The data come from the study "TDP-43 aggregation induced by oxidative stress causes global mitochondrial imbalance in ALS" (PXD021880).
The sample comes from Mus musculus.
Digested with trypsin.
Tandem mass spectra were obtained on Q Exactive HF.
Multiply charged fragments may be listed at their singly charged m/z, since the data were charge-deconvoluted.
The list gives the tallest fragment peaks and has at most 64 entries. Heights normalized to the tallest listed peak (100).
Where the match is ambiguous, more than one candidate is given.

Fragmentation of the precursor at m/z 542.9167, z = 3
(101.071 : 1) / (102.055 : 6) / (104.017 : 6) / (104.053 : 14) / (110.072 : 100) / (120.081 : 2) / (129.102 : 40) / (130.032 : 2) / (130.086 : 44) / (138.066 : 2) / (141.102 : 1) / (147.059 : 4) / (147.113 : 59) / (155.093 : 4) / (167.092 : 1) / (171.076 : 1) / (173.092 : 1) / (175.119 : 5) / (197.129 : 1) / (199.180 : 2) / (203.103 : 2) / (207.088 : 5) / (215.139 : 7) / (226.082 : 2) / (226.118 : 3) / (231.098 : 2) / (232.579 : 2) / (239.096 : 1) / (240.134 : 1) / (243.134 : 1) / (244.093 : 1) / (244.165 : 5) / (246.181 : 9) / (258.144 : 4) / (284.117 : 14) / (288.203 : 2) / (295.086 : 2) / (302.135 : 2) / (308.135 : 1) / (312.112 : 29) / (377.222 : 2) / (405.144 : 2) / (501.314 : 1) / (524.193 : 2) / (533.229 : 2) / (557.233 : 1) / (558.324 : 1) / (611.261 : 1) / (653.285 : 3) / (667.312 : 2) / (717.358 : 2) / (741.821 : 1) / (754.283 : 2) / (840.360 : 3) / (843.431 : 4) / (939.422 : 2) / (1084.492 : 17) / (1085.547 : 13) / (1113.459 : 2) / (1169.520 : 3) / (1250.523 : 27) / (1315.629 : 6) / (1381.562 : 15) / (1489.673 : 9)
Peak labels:
  147.113 y1 +K
  246.181 y2 +V
  377.222 y3 +M
  717.358 y6 +PNE
  1085.547 y9 +PDR
  1315.629 y11 +TE
  1489.673 y12 +C[Propionamide]
  312.112 b2 +HC[Propionamide]
  754.283 b6
  1250.523 b10
  1381.562 b11 +M
  129.102 y1-H2O
  130.086 y1-NH3
  524.193 b4-H2O
  284.117 a2
  203.103 internal TE-CO
  226.082 internal NE-H2O
  231.098 internal TE
  244.093 internal NE
  405.144 internal C[Propionamide]TE
  102.055 E immonium
  104.053 M immonium
  110.072 H immonium
Potential peptides:
- HC[Propionamide]TEPDRPNEMVK, probability 90%
Modified residues: propionamide on C2
Molecular formula: C66H107N21O23S2
Intensity explained: 78%
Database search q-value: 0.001
Observed mass: 1625.728 Da
Residues the ladder does not order: T3-E4, P5-D6, P8-E10